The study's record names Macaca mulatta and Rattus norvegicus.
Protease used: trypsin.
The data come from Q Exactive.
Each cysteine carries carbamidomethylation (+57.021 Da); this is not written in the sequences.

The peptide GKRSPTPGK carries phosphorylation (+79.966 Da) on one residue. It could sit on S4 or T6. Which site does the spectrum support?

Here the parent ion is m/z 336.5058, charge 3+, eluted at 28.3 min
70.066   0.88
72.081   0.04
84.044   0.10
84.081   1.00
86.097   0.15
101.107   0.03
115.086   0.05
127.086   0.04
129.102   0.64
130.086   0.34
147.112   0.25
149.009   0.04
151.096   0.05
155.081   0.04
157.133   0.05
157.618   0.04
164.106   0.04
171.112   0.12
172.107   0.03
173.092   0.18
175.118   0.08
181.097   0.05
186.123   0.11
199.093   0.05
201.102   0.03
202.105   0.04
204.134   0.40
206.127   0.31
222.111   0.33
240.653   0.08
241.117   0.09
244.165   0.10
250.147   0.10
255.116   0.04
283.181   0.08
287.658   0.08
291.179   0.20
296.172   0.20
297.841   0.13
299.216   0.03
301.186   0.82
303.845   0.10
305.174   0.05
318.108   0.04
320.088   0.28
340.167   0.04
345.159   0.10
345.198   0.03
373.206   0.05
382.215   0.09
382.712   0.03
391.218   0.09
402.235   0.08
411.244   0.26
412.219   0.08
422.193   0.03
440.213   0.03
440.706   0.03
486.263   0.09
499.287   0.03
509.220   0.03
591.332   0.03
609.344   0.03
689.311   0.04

S4 bears the modification, and the peptide is GKRS[+79.9663]PTPGK. A modification at S4 accounts for y5++ at 250.147, b4++ at 255.116 and y4+ at 402.235, whereas one at T6 does not.

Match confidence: 0.99
Ions assigned:
- 70.07: immonium P
- 84.08: immonium K-NH3
- 101.11: immonium K
- 127.09: PG-CO internal
- 129.10: y1-H2O+
- 130.09: y1-NH3+
- 147.11: y1+
- 151.10: y3++
- 155.08: PG internal
- 186.12: b2+
- 204.13: y2+
- 206.13: b4-H3PO4++
- 250.15: y5++
- 255.12: b4++
- 301.19: y3+
- 303.85: parent-H3PO4+++
- 305.17: b6-H3PO4++
- 345.16: b6-H2O++
- 382.22: b8-H3PO4++
- 402.24: y4+
- 411.24: b4-H3PO4+
- 422.19: b8-H2O++
- 499.29: y5+
- 509.22: b4+
- 609.34: b6-H3PO4+
- 689.31: b6-H2O+